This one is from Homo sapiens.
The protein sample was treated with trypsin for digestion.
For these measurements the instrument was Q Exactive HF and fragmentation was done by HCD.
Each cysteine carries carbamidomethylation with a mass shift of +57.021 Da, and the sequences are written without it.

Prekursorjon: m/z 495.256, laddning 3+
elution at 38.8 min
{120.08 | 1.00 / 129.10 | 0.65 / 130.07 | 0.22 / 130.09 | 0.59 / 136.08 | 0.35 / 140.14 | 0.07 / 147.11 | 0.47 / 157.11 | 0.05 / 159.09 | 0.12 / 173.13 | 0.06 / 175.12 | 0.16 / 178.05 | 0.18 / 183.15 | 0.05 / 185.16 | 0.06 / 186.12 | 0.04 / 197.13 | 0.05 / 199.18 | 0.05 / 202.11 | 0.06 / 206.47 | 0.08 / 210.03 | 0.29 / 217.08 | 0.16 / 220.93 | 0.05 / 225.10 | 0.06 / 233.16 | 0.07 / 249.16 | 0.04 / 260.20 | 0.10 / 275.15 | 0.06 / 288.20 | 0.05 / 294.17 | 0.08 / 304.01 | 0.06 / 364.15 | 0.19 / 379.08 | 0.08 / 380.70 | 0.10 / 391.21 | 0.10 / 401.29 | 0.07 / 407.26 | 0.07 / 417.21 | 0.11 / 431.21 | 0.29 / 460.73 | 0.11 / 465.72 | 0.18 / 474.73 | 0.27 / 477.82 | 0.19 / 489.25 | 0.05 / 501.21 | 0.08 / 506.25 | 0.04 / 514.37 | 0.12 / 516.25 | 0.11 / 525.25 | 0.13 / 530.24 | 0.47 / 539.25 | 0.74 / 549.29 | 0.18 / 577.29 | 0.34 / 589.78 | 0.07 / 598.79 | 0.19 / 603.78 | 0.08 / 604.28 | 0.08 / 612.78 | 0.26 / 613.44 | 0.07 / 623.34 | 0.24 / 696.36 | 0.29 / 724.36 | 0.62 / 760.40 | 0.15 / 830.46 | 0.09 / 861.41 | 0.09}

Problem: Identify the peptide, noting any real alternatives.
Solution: RFSWFHSEFLK - 0.99

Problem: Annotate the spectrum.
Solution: 120.08 F immonium; 539.25 b8 2+; 129.10 y1-H2O; 724.36 b5; 130.09 y1-NH3; 147.11 y1; 530.24 b8-H2O 2+; 577.29 b4; 696.36 a5; 431.21 b6 2+; 474.73 b7 2+; 612.78 b9 2+; 623.34 y5; 364.15 int(SEF); 465.72 b7-H2O 2+; 549.29 a4; 217.08 int(SE); 760.40 y6; 159.09 W immonium; 260.20 y2; 380.70 y6 2+; 391.21 b3; 861.41 b6; 501.21 int(FHSE); 604.28 b9-H2O 2+ M+1; 603.78 b9-H2O 2+; 407.26 y3; 225.10 int(HS); 489.25 precursor-H2O 3+

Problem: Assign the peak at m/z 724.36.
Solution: m/z 724.36 is labelled b5, which refers to the first 5 residues (RFSWF), charge 1+.

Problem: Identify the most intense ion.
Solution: The ion at m/z 120.08 is F immonium, corresponding to the immonium ion of phenylalanine.

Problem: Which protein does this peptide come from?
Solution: KH domain-containing protein 3 (KHDC3L, Q587J8), residues 30 to 40.

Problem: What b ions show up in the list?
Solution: b3, b4, b5, b6, b7, b8 and b9.